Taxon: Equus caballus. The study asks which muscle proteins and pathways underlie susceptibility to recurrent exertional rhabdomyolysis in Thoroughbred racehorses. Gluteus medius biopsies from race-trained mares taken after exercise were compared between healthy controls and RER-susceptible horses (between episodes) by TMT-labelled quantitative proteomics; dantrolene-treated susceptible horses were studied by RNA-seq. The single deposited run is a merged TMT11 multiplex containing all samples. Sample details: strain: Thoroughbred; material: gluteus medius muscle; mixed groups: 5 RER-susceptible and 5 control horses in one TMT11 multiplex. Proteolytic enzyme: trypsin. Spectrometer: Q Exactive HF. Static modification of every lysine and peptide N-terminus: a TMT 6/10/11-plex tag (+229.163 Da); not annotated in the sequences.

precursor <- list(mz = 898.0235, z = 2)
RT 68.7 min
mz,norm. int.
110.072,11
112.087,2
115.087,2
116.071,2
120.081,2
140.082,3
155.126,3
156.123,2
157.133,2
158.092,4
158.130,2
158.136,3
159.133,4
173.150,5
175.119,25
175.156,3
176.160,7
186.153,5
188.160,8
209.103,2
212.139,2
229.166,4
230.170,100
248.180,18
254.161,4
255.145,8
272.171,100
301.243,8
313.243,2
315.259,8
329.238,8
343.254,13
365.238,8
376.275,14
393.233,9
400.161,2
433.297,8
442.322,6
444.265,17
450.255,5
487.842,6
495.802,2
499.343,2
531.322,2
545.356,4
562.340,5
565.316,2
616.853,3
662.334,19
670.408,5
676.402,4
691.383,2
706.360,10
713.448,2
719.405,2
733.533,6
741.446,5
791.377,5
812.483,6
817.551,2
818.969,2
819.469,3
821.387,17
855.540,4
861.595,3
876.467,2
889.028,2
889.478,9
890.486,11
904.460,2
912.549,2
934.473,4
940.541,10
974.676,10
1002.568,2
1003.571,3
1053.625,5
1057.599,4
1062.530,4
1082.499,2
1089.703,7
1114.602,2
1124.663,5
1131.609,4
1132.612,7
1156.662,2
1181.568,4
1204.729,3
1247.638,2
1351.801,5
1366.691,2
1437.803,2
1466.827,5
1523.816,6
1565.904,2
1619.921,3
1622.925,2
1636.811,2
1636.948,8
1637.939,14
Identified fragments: y1 +K (376.275), y2 +K (733.533), y3 +Q (861.595), y4 +I (974.676), y4^2 (487.842), y5 +D (1089.703), y5^2 (545.356), y6 +D (1204.729), y7 +F (1351.801), y7^2 (676.402), y8 +D (1466.827), b1 +V (329.238), b2 +D (444.265), b4 +FD (706.360), b5 +D (821.387), b6 +I (934.473), b7 +Q (1062.530), a1 (301.243), precursor-H2O^2 (889.028), F immonium (120.081), intact tag (230.170)
Putative peptide: VDFDDIQKK, confident
Elemental formula: C73[13C]12H138N15[15N]3O23
Explained intensity: 33%
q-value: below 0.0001
Observed mass: 1794.032 Da
Residues the ladder does not order: none